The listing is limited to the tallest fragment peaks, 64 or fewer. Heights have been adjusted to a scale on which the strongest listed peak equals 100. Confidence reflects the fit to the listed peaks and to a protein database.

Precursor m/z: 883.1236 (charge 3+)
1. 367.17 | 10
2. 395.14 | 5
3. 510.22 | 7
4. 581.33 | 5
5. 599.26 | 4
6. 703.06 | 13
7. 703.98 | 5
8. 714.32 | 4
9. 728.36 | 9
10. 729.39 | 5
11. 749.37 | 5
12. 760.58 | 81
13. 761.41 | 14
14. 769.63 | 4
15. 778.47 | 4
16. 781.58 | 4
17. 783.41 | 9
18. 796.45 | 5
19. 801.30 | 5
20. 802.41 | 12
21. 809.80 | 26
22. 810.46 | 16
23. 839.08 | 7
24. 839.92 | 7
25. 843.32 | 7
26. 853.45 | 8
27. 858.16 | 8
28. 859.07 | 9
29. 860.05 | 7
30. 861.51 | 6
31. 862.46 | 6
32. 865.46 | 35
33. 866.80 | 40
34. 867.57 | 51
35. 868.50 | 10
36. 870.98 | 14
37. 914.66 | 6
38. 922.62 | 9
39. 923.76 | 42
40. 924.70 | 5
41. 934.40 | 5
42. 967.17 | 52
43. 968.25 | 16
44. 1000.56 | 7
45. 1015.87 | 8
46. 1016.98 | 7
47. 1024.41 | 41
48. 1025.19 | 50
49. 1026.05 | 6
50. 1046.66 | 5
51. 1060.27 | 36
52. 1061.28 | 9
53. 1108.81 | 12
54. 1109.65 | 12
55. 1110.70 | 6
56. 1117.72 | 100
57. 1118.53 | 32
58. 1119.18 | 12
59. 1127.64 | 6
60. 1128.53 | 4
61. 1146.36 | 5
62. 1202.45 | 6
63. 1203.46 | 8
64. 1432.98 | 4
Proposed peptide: ELGIDADSLNVN(deam)GGAIALGHPLGASGAR selected as M+1
Est. probability: 0.90
Molecular formula: C112H184N34O40
Explained intensity: 57%
Bonds covered: 13 of 27
Assignments:
m/z 395.14: b(4)-18
m/z 510.22: b(5)-18
m/z 581.33: b(6)-18
m/z 599.26: b(6)
m/z 703.06: y(16)^2+
m/z 728.36: y(8)
m/z 729.39: y(8) 13C
m/z 760.58: y(17)^2+
m/z 783.41: b(8)-18 or y(25)^3+
m/z 801.30: b(8)
m/z 802.41: y(26)^3+
m/z 809.80: y(18)^2+
m/z 865.46: y(9)
m/z 866.80: y(19)^2+
m/z 922.62: y(10)
m/z 923.76: y(20)^2+
m/z 967.17: y(21)^2+
m/z 1024.41: y(22)^2+
m/z 1060.27: y(23)^2+
m/z 1108.81: y(24)-18^2+
m/z 1117.72: y(24)^2+
m/z 1127.64: b(11)
m/z 1128.53: b(11) 13C

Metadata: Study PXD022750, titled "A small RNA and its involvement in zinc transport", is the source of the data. This sample is of Haloferax volcanii origin. Recorded for this sample: strain: H66; genotype: wild type; material: cells; extract: cytosolic fraction; medium: Hv-Ca medium with uracil; time: exponential phase (OD650 0.6-0.74). Proteolytic enzyme: trypsin. The instrument in this experiment was LTQ Orbitrap Velos; ions were fragmented by CID. MS2 resolution: low (0.5 m/z tolerance).